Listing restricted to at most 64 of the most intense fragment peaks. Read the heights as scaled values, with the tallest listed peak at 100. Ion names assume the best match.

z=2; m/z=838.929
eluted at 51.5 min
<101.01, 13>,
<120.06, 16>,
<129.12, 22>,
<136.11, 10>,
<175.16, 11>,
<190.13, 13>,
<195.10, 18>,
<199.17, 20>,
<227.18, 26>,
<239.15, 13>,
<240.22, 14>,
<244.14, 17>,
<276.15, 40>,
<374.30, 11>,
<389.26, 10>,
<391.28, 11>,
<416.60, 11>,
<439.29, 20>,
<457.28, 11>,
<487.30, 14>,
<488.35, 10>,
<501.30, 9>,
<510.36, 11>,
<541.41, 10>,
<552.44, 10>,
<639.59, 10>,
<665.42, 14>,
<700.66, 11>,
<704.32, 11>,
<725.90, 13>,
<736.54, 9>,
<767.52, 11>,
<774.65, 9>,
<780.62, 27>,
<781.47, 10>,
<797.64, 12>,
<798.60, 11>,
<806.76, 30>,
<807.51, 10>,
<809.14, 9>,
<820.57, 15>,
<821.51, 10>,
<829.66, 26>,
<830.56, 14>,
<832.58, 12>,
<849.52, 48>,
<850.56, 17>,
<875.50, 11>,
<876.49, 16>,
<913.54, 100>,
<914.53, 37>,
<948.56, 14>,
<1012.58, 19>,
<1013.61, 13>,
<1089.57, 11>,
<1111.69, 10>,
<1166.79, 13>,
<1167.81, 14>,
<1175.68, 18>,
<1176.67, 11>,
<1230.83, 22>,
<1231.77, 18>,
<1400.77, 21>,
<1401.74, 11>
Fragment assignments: 541.41 = y5; 913.54 = y8 +PQM(+15.99); 457.28 = y8++; 1012.58 = y9 +V; 1175.68 = y10 +Y; 725.90 = y12++ +FQ; 227.18 = b2 +LL; 374.30 = b3 +F; 665.42 = b5 +QY; 129.12 = y1-H2O; 199.17 = a2; 736.54 = a6; 120.06 = imm(F); 136.11 = imm(Y); 914.53 = y8 isotope; 1013.61 = y9 isotope; 1176.67 = y10 isotope
ID: LLFQYVPQM(+15.99)HEGAK
Probability correct: 0.90
Competing matches: -
Mods: oxidation on M9
Molecular formula: C77H117N19O21S
Measured neutral mass: 1675.843 Da
Stretches of unproven order: P7-M9, H10-K14

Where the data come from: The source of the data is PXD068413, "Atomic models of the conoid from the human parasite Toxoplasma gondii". The sample was taken from Toxoplasma gondii. Digestion was done with trypsin. The mass spectrometer was Orbitrap Eclipse. Fragment tolerance: 0.5 m/z.